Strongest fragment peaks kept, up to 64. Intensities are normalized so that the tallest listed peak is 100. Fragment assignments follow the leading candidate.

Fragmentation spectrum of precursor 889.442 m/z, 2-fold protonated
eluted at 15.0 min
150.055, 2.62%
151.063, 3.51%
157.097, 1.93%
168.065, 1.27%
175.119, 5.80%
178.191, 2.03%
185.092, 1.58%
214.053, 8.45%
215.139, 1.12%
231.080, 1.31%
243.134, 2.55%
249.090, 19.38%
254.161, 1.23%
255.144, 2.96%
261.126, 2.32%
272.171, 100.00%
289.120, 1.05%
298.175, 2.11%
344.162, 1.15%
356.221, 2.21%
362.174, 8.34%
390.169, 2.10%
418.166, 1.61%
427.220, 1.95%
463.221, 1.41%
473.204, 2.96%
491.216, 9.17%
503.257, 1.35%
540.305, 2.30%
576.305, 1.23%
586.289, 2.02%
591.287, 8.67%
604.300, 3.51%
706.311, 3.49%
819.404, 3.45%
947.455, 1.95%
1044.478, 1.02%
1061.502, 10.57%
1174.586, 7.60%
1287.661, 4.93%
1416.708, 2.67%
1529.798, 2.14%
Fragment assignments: {"y1 +R": 175.12, "y2 +P": 272.17, "y5 +GFD": 591.29, "y6 +D": 706.31, "y7 +L": 819.40, "y8 +Q": 947.46, "y9 +N": 1061.50, "y10 +I": 1174.59, "y11 +L": 1287.66, "y12 +E": 1416.71, "y13 +L": 1529.80, "b2 +TM(ox)": 249.09, "b3 +L": 362.17, "b4 +E": 491.22, "b5 +L": 604.30, "y2-H2O": 254.16, "y2-NH3": 255.14, "y9-NH3": 1044.48, "b2-CH4SO": 185.09, "b2-H2O": 231.08, "b3-CH4SO": 298.18, "b3-H2O": 344.16, "b4-CH4SO": 427.22, "b4-H2O": 473.20, "b5-CH4SO": 540.31, "b5-H2O": 586.29, "a4": 463.22, "a5": 576.31, "LE-CO internal": 215.14, "LE internal": 243.13, "M(ox)L internal": 261.13, "M(ox)LE internal": 390.17}
Peptide candidates:
  TM(ox)LELINQLDGFDPR (confident, 99%)
Modified residues: oxidation on M2 | Elemental formula: C77H124N20O26S | Matched intensity: 90% | Bond coverage: 11 of 14

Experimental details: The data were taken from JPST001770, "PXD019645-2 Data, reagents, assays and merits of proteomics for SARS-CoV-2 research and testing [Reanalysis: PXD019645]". Digestion of the proteins employed trypsin. Mass spectrometer used: Orbitrap Fusion Lumos.